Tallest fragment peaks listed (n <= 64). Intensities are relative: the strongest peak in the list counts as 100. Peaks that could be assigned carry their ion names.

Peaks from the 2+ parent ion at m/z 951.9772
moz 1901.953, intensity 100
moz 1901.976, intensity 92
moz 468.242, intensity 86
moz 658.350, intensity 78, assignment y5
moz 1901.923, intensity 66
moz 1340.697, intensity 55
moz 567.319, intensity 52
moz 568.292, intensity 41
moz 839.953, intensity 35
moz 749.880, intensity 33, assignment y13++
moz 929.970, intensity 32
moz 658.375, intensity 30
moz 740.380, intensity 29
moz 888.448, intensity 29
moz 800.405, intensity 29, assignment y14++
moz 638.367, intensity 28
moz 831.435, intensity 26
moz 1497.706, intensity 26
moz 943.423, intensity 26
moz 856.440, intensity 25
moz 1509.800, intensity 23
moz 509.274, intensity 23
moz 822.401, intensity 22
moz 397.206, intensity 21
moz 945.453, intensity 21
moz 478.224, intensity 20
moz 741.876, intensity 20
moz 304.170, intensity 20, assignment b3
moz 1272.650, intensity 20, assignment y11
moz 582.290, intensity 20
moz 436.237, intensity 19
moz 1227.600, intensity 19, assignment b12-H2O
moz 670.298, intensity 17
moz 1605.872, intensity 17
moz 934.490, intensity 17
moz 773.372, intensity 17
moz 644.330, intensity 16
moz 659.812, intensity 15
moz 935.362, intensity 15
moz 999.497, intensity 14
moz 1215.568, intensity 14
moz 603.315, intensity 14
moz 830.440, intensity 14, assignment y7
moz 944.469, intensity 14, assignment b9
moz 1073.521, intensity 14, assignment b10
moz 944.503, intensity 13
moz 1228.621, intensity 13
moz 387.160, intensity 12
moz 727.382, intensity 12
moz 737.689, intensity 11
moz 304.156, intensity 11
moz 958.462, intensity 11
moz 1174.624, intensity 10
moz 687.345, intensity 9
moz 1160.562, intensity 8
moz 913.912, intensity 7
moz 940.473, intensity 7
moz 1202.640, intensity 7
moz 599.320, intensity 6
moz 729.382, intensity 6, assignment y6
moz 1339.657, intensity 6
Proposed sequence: GVFTPEIEAQ(deam)TAPVWEK (prob. 80%) / something else (prob. 20%)

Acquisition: In terms of species, the sample is from Caulobacter vibrioides NA1000. Protease for the digest: trypsin. Instrument | timsTOF Pro.